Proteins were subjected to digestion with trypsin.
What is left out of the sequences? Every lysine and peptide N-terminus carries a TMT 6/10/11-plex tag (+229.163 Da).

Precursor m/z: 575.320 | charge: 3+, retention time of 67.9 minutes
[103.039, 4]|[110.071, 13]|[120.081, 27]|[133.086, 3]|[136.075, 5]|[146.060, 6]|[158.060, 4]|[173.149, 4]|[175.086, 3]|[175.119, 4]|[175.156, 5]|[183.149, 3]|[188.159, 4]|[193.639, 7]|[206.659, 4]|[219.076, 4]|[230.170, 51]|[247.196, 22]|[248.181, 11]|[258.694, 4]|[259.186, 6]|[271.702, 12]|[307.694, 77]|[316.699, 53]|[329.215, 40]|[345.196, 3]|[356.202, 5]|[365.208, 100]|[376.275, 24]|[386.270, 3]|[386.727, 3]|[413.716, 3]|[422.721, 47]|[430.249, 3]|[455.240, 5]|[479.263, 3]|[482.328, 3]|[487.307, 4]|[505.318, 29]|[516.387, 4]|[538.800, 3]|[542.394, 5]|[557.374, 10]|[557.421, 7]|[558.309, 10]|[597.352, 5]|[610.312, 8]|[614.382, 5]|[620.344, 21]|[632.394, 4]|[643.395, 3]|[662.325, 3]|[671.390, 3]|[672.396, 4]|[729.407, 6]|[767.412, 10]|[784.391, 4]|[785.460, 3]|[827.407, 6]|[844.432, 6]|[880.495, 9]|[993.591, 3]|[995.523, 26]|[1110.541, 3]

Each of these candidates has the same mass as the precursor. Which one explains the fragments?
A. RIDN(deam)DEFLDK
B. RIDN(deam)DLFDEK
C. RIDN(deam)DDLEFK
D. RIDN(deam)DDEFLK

RIDN(deam)DLFDEK, choice B. Matched b and y ions: 12 for A, 17 for B, 12 for C and 12 for D.

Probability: 0.90
Peak annotations: 120.081 (imm(F)) | 193.639 (b1²⁺) | 230.170 (whole tag) | 307.694 (b3²⁺) | 356.202 (b4-H2O²⁺) | 365.208 (b4²⁺) | 376.275 (y1) | 386.270 (b1) | 413.716 (b5-H2O²⁺) | 422.721 (b5²⁺) | 479.263 (b6²⁺) | 482.328 (b2-NH3) | 487.307 (y2-H2O) | 505.318 (y2) | 597.352 (b3-NH3) | 610.312 (b8²⁺) | 614.382 (b3) | 620.344 (y3) | 729.407 (b4) | 767.412 (y4) | 827.407 (b5-NH3) | 844.432 (b5) | 880.495 (y5) | 995.523 (y6) | 1110.541 (y7)